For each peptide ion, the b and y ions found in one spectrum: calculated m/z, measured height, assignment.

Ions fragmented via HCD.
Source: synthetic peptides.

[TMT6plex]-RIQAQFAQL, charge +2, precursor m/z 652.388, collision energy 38
132.102[10] <y1>,
260.160[10] <y2>,
331.198[2] <y3>,
349.729[11] <b4++>,
386.271[12] <b1>,
413.758[100] <b5++>,
487.293[77] <b6++>,
499.355[4] <b2>,
522.811[66] <b7++>,
586.841[33] <b8++>,
627.414[6] <b3>,
698.451[7] <b4>,
826.510[22] <b5>,
973.578[12] <b6>,
1044.615[15] <b7>,
1172.674[2] <b8>

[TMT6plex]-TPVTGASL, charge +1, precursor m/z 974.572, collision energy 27
219.134[2] <y2>,
331.218[91] <b1>,
428.271[1] <b2>,
448.240[13] <y5>,
527.339[55] <b3>,
547.309[1] <y6>,
628.387[40] <b4>,
644.361[100] <y7>,
685.408[22] <b5>,
756.445[51] <b6>,
843.477[34] <b7>

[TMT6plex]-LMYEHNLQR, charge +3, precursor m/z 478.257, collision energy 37
175.119[57] <y1>,
303.178[15] <y2>,
334.185[26] <y5++>,
343.254[61] <b1>,
416.262[31] <y3>,
452.233[25] <b5++>,
474.295[100] <b2>,
480.238[3] <y7++>,
509.255[16] <b6++>,
530.305[95] <y4>,
545.759[2] <y8++>,
565.797[3] <b7++>,
629.826[2] <b8++>,
637.358[62] <b3>,
667.363[38] <y5>,
766.401[77] <b4>,
796.406[11] <y6>,
903.460[1] <b5>,
959.469[6] <y7>,
1090.510[4] <y8>

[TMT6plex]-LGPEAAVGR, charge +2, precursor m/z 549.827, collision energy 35
175.119[64] <y1>,
232.140[13] <y2>,
331.209[8] <y3>,
343.254[69] <b1>,
350.193[2] <y7++>,
400.276[34] <b2>,
402.246[10] <y4>,
473.283[59] <y5>,
602.326[4] <y6>,
626.371[56] <b4>,
697.408[53] <b5>,
699.378[29] <y7>,
756.400[100] <y8>,
768.445[81] <b6>,
867.514[21] <b7>,
924.535[22] <b8>

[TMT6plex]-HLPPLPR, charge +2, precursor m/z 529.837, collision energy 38
175.119[40] <y1>,
272.172[20] <y2>,
337.713[4] <b4++>,
367.229[91] <b1>,
394.255[3] <b5++>,
480.313[89] <b2>,
482.309[9] <y4>,
577.366[5] <b3>,
579.361[100] <y5>,
692.445[36] <y6>,
787.503[13] <b5>

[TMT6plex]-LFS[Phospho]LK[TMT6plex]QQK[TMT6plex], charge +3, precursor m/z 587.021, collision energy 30
343.254[16] <b1>,
376.276[15] <y1>,
490.323[7] <b2>,
495.329[22] <y4++>,
504.334[11] <y2>,
551.871[100] <y5++>,
564.335[29] <b5++>,
628.364[11] <b6++>,
632.393[16] <y3>,
635.370[4] <y6++>,
692.394[4] <b7++>

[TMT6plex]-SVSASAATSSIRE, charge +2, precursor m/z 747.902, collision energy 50
148.060[1] <y1>,
304.162[16] <y2>,
317.202[100] <b1>,
416.271[54] <b2>,
503.303[41] <b3>,
574.340[64] <b4>,
591.310[7] <y5>,
661.372[65] <b5>,
692.357[2] <y6>,
732.409[38] <b6>,
803.446[17] <b7>,
834.432[3] <y8>,
904.494[4] <b8>,
921.464[3] <y9>,
1079.533[3] <y11>

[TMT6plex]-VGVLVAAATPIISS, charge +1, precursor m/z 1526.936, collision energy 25
329.239[2] <b1>,
485.328[4] <b3>,
516.303[4] <y5>,
598.413[9] <b4>,
617.350[2] <y6>,
697.481[21] <b5>,
768.518[23] <b6>,
830.462[1] <y9>,
839.555[29] <b7>,
910.592[42] <b8>,
1011.640[100] <b9>,
1221.777[11] <b11>,
1334.861[12] <b12>,
1421.893[6] <b13>